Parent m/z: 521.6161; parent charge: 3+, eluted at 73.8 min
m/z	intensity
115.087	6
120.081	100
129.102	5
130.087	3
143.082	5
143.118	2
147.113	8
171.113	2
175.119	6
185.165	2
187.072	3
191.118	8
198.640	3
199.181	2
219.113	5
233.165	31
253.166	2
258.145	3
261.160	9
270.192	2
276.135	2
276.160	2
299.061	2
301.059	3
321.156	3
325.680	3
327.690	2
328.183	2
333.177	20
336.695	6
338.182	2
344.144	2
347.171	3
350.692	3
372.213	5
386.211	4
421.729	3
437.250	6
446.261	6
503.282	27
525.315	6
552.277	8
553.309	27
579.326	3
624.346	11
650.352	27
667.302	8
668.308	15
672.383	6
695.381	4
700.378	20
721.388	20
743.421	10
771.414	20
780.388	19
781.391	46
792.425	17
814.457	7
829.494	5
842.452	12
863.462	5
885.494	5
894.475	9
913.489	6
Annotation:
mz,ion
147.113,y1 +K
333.177,y3 +GE
446.261,y4 +I
503.282,y5 +G
650.352,y6 +F
325.680,y6²⁺
721.388,y7 +A
792.425,y8 +A
863.462,y9 +A
270.192,b2 +LR
553.309,b5 +GPE
700.378,b6 +F
350.692,b6²⁺
771.414,b7 +A
386.211,b7²⁺
842.452,b8 +A
421.729,b8²⁺
913.489,b9 +A
129.102,y1-H2O
130.087,y1-NH3
258.145,y2-H2O
253.166,b2-NH3
525.315,a5
672.383,a6
743.421,a7
814.457,a8
885.494,a9
115.087,internal-AA-CO
143.082,internal-AA
143.118,internal-GI-CO
171.113,internal-GI
187.072,internal-GE
191.118,internal-FA-CO
219.113,internal-FA
276.135,internal-AFG
347.171,internal-AAFG
120.081,immonium F
Ranking:
1) LRGPEFAAAFGIGEK, probability 99%
Modified residues: none | Backbone bonds with an ion: 10 of 14 | Protein: Cupin type-1 domain-containing protein (LOC101260540, A0A3Q7H3C7) | Precursor neutral mass: 1561.826 Da | Order not fixed by the main ion series: L1-R2, G3-E5, G13-E14

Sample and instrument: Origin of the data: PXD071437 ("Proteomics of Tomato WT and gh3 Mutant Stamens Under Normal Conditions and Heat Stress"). The specimen is from Solanum lycopersicum. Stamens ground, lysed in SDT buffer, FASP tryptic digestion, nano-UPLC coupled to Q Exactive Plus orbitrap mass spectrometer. Sample details: strain: Micro-Tom; material: stamens from 10 mm floral buds. Peptides were produced with trypsin as the protease.